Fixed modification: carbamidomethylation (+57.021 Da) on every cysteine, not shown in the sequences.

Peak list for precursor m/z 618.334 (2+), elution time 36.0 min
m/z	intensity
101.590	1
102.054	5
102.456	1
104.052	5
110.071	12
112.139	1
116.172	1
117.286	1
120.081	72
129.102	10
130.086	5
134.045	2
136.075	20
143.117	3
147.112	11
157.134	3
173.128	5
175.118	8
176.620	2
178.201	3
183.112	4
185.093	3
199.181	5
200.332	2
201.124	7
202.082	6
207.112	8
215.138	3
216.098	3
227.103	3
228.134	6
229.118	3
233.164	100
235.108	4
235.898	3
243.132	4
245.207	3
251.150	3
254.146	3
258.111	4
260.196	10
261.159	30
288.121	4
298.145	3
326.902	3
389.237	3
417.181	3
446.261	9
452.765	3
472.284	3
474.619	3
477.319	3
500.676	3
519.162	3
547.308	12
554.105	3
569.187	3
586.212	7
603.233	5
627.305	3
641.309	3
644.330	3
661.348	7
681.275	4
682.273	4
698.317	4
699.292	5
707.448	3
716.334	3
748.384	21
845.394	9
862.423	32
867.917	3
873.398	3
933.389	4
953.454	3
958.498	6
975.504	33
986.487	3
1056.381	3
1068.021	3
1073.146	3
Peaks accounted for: 147.112 is y1 +K, 260.196 is y2 +I, 389.237 is y3 +E, 446.261 is y4 +G, 547.308 is y5 +T, 661.348 is y6 +N, 748.384 is y7 +S, 862.423 is y8 +N, 975.504 is y9 +I, 261.159 is b2 +FI, 129.102 is y1-H2O, 130.086 is y1-NH3, 644.330 is y6-NH3, 845.394 is y8-NH3, 233.164 is a2, 202.082 is int(NS), 215.138 is int(EI-CO), 216.098 is int(NT), 228.134 is int(IN), 243.132 is int(EI), 288.121 is int(TGE), 102.054 is immonium E, 120.081 is immonium F
Putative IDs:
1) FIINSNTGEIK (prob. 99%)
Share of listed intensity explained: 64% | Backbone bonds with an ion: 9 of 10 | Stretches of unproven order: F1-I2

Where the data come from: Recorded for this sample: run type: standard. Fragmented using HCD. The peptides are synthetic standards.